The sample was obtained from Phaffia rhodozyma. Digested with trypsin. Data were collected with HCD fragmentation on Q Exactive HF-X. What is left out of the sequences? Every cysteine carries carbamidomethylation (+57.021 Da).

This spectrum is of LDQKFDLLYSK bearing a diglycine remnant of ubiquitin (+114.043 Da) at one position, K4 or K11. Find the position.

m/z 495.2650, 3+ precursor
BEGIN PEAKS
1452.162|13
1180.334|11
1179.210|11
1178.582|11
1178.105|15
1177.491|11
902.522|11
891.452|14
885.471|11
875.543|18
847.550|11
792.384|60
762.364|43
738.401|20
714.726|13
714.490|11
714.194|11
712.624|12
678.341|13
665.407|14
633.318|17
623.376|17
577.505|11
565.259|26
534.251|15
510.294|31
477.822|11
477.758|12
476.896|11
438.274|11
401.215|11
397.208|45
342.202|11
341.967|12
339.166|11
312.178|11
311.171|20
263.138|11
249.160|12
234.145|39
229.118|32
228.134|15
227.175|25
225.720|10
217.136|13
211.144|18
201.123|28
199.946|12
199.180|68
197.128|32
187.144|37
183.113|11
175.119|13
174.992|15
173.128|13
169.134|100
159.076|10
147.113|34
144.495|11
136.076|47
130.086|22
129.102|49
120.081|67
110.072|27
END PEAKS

y1 at 147.113, y2 at 234.145 and y3 at 397.208 will fit K4 but will not fit K11. The site is K4: LDQK[GG]FDLLYSK.

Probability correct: 0.99
Ions assigned:
imm F: 120.081
y1-18: 129.102
imm Y: 136.076
y3: 397.208
y2: 234.145
y1: 147.113
b2: 229.118
y4: 510.294
a2: 201.123
y1-17: 130.086
y6: 738.401
y5: 623.376
b3-18: 339.166
y7: 885.471
internal-DLL: 342.202